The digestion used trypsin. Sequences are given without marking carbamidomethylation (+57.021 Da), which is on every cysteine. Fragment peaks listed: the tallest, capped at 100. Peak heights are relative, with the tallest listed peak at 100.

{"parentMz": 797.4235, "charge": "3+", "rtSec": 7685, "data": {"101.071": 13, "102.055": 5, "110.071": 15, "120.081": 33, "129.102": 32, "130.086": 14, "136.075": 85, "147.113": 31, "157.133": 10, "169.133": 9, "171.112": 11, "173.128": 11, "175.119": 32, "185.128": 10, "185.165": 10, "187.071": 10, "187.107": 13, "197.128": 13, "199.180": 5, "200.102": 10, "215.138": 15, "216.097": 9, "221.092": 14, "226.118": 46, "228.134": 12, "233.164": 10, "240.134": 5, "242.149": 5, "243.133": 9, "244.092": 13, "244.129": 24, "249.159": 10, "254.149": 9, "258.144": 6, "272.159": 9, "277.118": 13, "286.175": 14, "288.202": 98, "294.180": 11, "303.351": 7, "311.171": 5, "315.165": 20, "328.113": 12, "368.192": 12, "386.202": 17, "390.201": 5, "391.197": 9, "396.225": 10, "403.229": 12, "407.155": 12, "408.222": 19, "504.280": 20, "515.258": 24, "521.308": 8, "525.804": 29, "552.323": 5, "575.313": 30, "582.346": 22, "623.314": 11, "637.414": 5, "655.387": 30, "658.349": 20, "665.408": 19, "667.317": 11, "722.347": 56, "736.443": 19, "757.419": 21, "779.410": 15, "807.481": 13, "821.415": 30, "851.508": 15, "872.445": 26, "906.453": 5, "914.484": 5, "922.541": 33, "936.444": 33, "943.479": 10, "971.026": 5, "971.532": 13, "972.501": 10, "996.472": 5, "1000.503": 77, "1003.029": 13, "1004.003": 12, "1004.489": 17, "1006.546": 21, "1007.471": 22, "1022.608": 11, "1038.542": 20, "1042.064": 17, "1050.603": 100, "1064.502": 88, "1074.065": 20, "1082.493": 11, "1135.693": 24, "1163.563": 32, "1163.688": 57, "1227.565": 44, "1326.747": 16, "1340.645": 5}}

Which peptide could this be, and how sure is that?
GSVAAIRPVAQLYGADVM(ox)ATDLR
Assignment confidence: 99%

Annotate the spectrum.
imm Q	101.07
imm Y	136.08
int(AI-CO)	157.13
int(PV-CO)	169.13
int(VA)	171.11
y1	175.12
int(AI)	185.13
int(AD)	187.07
int(SV)	187.11
int(PV)	197.13
int(AQ)	200.10
int(YG)	221.09
b3-H2O	226.12
int(SVA-H2O)	240.13
int(QL)	242.15
int(GAD)	244.09
b3	244.13
int(SVA)	258.14
y2	288.20
b4	315.17
b5-H2O	368.19
b5	386.20
int(PVAQ)	396.23
y3	403.23
int(YGAD)	407.16
y4	504.28
b11 2+	525.80
y5	575.31
b12 2+	582.35
b7	655.39
y6-CH4SO	658.35
y6	722.35
y7-CH4SO	757.42
y7	821.42
b9	851.51
y8-CH4SO	872.45
b10	922.54
y8	936.44
y9-CH4SO	943.48
y18-CH4SO 2+	971.03
y10-CH4SO	1000.50
y18 2+	1003.03
y19-CH4SO 2+	1006.55
y9	1007.47
a11	1022.61
y19 2+	1038.54
y20-CH4SO 2+	1042.06
b11	1050.60
y10	1064.50
y20 2+	1074.07
a12	1135.69
y11-CH4SO	1163.56
b12	1163.69
y11	1227.57
b13	1326.75
y12	1340.65

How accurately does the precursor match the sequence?
Theoretical m/z 797.4214; mass error +2.6 ppm.